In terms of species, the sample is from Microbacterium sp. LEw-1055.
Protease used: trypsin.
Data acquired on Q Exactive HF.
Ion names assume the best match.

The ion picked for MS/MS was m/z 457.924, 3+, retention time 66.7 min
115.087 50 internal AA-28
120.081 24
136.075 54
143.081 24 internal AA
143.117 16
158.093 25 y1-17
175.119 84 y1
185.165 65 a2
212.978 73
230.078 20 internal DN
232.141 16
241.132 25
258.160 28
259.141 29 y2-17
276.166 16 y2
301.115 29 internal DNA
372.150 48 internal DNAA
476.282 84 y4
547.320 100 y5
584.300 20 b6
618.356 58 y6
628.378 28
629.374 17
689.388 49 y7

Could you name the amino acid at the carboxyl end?
It is arginine (R).

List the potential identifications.
VIDNAAVAAASLTR, 0.99

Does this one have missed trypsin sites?
Zero missed sites.

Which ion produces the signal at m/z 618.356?
The peak at m/z 618.356 is the ion y6, which here means the last 6 residues (AASLTR), charge 1+.